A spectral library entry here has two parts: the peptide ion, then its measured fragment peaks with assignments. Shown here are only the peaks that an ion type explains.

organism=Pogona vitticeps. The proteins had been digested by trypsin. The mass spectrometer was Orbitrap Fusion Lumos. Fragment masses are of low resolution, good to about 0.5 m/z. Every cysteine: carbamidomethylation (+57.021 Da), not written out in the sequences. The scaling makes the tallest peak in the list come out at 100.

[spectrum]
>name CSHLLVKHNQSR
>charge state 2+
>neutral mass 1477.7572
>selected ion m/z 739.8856
#MZ	rel_int	Annotation
367.15	14	b3-H2O
385.16	38	b3
470.24	12	a4
498.26	33	b4
504.34	15	y4
611.38	34	b5
616.58	49	y10 2+
624.31	11	y5-NH3
641.39	55	y5
660.13	19	y11 2+
682.44	14	a6
710.45	42	b6
731.34	84	parent-H2O 2+
769.44	64	y6
868.52	72	y7
957.56	11	b8-H2O
981.58	100	y8
1094.64	54	y9
1231.74	10	y10
How sure: 0.99

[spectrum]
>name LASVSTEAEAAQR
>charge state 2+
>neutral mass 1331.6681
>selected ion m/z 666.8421
#MZ	rel_int	Annotation
185.22	11	b2
254.22	9	b3-H2O
272.21	11	b3
353.30	9	b4-H2O
445.35	9	y4
556.44	8	y5-H2O
565.90	7	y11-H2O 2+
574.48	16	y5
645.47	27	y6
657.84	7	parent-H2O 2+
759.53	7	b8
774.47	30	y7
875.47	38	y8
944.50	14	y9-H2O
962.46	100	y9
1061.57	18	y10
1148.57	38	y11
1219.63	7	y12
How sure: 0.99

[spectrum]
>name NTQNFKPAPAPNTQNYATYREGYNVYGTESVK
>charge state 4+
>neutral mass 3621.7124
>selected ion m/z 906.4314
#MZ	rel_int	Annotation
441.26	12	b4-NH3
605.29	16	b5
620.33	18	y6
783.41	26	y7
852.47	100	y22 3+
883.74	46	y15 2+
894.06	13	b16 2+
918.90	27	y16 2+
964.43	16	y26 3+
1000.78	77	y17 2+
1057.71	88	y18 2+
1069.61	57	b10
1121.74	43	y19 2+
1126.81	15	b30 3+
1159.37	12	y10
1229.31	44	y21 2+
1277.84	86	y22 2+
1313.12	22	y23 2+
1361.85	37	y24 2+
1445.99	52	y26 2+
How sure: 0.99

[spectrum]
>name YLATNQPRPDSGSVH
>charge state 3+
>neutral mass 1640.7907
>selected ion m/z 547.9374
#MZ	rel_int	Annotation
156.15	16	y1
249.21	33	a2
255.23	3	y2
277.22	9	b2
476.48	7	y9 2+
486.34	7	y5
542.30	10	parent-H2O 3+
597.55	11	y11 2+
648.07	26	y12 2+
674.62	17	y13-H2O 2+
683.55	100	y13 2+
698.50	5	y7
739.92	11	y14 2+
951.50	8	y9
How sure: 0.99